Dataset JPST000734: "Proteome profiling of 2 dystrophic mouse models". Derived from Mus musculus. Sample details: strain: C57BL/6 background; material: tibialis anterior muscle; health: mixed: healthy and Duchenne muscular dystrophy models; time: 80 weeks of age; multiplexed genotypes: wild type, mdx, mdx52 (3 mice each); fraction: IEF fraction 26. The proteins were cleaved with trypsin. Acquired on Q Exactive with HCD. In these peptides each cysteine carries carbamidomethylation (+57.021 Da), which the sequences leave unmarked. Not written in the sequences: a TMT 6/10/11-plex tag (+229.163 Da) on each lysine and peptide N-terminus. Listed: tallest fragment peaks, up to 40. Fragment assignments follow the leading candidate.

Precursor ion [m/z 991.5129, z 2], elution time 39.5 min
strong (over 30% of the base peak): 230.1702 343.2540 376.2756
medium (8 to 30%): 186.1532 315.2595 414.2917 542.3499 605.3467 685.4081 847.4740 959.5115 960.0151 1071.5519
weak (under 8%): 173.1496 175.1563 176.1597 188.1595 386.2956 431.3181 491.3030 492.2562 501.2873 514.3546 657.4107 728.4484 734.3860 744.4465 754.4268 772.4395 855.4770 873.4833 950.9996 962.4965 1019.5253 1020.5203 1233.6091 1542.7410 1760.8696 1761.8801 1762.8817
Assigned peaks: 230.1702 -> whole tag | 315.2595 -> a1 | 343.2540 -> b1 | 376.2756 -> y1 | 386.2956 -> a2 | 414.2917 -> b2 | 491.3030 -> y2 | 514.3546 -> a3 | 542.3499 -> b3 | 605.3467 -> y3 | 657.4107 -> a4 | 685.4081 -> b4 | 734.3860 -> y4 | 744.4465 -> a5 | 754.4268 -> b5-H2O | 772.4395 -> b5 | 847.4740 -> y5 | 855.4770 -> b6-H2O | 873.4833 -> b6 | 959.5115 -> prec-CH4SO(2+) | 960.0151 -> prec-CH4SO(2+)+i | 962.4965 -> y6 | 1020.5203 -> b7 | 1071.5519 -> b8-CH4SO | 1233.6091 -> y9-CH4SO | 1542.7410 -> b12-CH4SO
Peptide: LAQE[Methyl]STM[Oxidation]DIENDK, 0.90
Mods: methylation on E4 and oxidation on M7; Chemical formula: C77[13C]8H142N18[15N]2O31S; Precursor error: +1.7 ppm; Intensity explained: 88%; Bonds covered: 12 of 12